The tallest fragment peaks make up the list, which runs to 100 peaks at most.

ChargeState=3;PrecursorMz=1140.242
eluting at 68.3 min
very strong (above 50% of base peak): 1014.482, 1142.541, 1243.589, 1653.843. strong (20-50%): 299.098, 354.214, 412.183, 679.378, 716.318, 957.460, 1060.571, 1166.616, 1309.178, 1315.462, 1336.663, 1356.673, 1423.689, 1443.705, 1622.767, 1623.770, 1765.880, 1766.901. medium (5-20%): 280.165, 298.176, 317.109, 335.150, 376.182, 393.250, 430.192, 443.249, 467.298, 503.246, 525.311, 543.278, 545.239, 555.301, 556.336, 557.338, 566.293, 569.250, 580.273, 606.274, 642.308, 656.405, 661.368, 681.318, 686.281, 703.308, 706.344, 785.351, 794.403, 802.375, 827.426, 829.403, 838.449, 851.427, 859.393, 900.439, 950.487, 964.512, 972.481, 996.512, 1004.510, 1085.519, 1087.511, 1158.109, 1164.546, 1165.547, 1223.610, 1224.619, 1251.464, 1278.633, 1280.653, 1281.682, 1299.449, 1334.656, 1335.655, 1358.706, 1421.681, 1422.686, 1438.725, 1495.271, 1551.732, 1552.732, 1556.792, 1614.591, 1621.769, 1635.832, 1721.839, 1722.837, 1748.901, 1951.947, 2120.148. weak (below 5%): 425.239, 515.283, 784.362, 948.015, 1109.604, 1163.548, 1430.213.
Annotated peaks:
m/z 335.150: y_2 +C[Carbamidomethyl]R
m/z 569.250: y_4 +SF
m/z 716.318: y_5 +F
m/z 829.403: y_6 +I
m/z 900.439: y_7 +A
m/z 957.460: y_8 +G
m/z 1014.482: y_9 +G
m/z 1085.519: y_10 +A
m/z 1142.541: y_11 +G
m/z 1243.589: y_12 +T
m/z 1356.673: y_13 +L
m/z 1443.705: y_14 +S
m/z 1556.792: y_15 +L
m/z 1653.843: y_16 +P
m/z 827.426: y_16^2
m/z 948.015: y_18^2 +KL
m/z 2120.148: y_20 +PQ
m/z 1060.571: y_20^2
m/z 1166.616: y_22^2 +PD
m/z 1280.653: y_24^2 +LD
m/z 1309.178: y_25^2 +G
m/z 1358.706: y_26^2 +V
m/z 1438.725: y_27^2 +C[Carbamidomethyl]
m/z 1495.271: y_28^2 +L
m/z 317.109: b_3 +NDS
m/z 430.192: b_4 +L
m/z 543.278: b_5 +L
m/z 703.308: b_6 +C[Carbamidomethyl]
m/z 802.375: b_7 +V
m/z 859.393: b_8 +G
m/z 972.481: b_9 +L
m/z 1087.511: b_10 +D
m/z 1765.880: b_16
m/z 1635.832: y_16-H2O
m/z 1748.901: y_17-H2O
m/z 1430.213: y_27-NH3^2
m/z 299.098: b_3-H2O
m/z 412.183: b_4-H2O
m/z 686.281: b_6-NH3
m/z 784.362: b_7-H2O
m/z 785.351: b_7-NH3
m/z 515.283: a_5
m/z 280.165: internal PLS-H2O
m/z 298.176: internal PLS
m/z 354.214: internal PQK
m/z 467.298: internal PQKL
m/z 566.293: internal PDPQK
m/z 679.378: internal PDPQKL
Best hit: NDSLLC[Carbamidomethyl]VGLDPDPQKLPLSLTGAGGAIFSFC[Carbamidomethyl]R
Probability correct: 0.99
Mods: carbamidomethylation on C6 and carbamidomethylation on C31
Formula: C150H240N40O47S2
Calculated monoisotopic mass: 3417.7061 Da
Matched intensity: 63%
Bond coverage: 24 of 31
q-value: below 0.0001
Species: Cupriavidus necator
Neutral mass: 3417.704 Da
Residues the ladder does not order: N1-S3, P11-D12, P13-Q14, K15-L16, S29-F30, C31-R32

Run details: The sample was obtained from Cupriavidus necator H16. Sample conditions: strain: H16 (DSM 428); genome: GCA_000009285.2; material: whole cells; setting: chemostat steady state; medium: minimal medium, ammonium limitation (fructose carbon source); dilution rate: 0.20 per hour. Protease: trypsin. Mass spectrometer Q Exactive HF, fragmentation HCD.